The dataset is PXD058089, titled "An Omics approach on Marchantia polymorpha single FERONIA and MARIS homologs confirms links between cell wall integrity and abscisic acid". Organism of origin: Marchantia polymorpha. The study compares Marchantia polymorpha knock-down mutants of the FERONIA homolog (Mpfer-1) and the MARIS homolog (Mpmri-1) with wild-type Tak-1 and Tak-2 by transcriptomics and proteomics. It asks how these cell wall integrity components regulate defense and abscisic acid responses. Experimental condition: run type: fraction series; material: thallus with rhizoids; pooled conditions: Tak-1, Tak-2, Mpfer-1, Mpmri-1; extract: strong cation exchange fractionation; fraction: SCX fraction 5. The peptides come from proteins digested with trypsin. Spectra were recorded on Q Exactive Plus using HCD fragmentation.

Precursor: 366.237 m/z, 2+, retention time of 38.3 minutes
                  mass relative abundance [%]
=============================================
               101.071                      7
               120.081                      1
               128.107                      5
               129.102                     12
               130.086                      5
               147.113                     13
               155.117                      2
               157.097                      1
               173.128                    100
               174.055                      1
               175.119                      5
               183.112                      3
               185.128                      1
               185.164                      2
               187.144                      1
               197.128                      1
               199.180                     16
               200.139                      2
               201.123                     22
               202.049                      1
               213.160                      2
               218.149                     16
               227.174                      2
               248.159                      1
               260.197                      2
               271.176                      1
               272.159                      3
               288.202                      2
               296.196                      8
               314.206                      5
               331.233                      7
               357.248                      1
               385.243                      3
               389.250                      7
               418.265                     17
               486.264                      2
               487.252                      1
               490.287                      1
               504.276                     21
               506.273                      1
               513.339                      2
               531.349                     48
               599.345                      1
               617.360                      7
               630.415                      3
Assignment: TVISLAK
Chance of being right: 0.99
Modified residues: none; Backbone bonds with an ion: 6 of 6
Labelled peaks: 173.128 -> a2 | 531.349 -> y5 | 201.123 -> b2 | 418.265 -> y4 | 218.149 -> y2 | 147.113 -> y1 | 129.102 -> y1-18 | 296.196 -> b3-18 | 331.233 -> y3 | 130.086 -> y1-17 | 314.206 -> b3 | 630.415 -> y6 | 385.243 -> internal ISLA | 272.159 -> internal SLA | 183.112 -> b2-18 | 513.339 -> y5-18 | 200.139 -> y2-18 | 185.164 -> internal VI-28 | 213.160 -> internal VI | 185.128 -> internal LA